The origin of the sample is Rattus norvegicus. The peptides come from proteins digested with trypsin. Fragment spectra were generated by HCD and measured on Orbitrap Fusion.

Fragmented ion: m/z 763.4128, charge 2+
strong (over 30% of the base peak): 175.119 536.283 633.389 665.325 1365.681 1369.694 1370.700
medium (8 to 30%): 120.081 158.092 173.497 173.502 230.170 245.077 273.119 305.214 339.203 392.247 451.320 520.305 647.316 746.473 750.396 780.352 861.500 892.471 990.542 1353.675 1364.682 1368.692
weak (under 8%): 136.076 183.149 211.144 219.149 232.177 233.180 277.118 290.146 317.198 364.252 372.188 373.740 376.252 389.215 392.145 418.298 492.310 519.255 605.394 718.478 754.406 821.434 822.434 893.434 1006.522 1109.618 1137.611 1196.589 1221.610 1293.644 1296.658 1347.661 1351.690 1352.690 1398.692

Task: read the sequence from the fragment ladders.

With m/z 763.4128 and charge 2+, the precursor has a neutral mass of 1524.811 Da.

y ladder, read from the C-terminal end, beginning with water plus a proton (19.018):
y1 175.119: +156.101 = R
y2 290.146: +115.027 = D
y3 389.215: +99.069 = V
y4 536.283: +147.068 = F
y5 665.325: +129.042 = E
y6 780.352: +115.027 = D
y7 893.434: +113.082 = L/I
y8 1006.522: +113.088 = L/I
Beyond the last y ion, up to the whole peptide (MH+): 519.30 = perhaps N + T, or Q + S, after taking off the terminal +304.21 (order unknown)

From the N-terminus, the b series, with one proton (1.007) as its origin:
b1 392.247: +391.240 = S with the terminal +304.21
b2 520.305: +128.058 = Q
b3 633.389: +113.084 = L/I
b4 746.473: +113.084 = L/I
b5 861.500: +115.027 = D
b6 990.542: +129.042 = E
b7 1137.611: +147.069 = F
From the last b ion to the whole peptide (MH+, less water): 370.20 = a stretch that the mass alone does not identify

Sequence matched: (tmtpro)-SQLIDEFVDR (theoretical mass 1524.811 Da). The mass differences alone cannot distinguish L from I.

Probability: 0.99
Fragment ions:
ion	m/z
y1	175.119
y5	665.325
y4	536.283
b3	633.389
b5	861.500
b2	520.305
b1	392.247
imm(F)	120.081
b6	990.542
intact tag	305.214
y2-NH3	273.119
b4	746.473
y5-H2O	647.316
y6	780.352
y1-NH3	158.092
DE internal	245.077
y2	290.146
a3	605.394
a1	364.252
y7	893.434
y3-NH3	372.188
a2	492.310
y3	389.215
y8	1006.522
DEF internal	392.145
a4	718.478
prec-H2O²⁺	754.406
EF internal	277.118
y4-NH3	519.255
b7	1137.611
a7	1109.618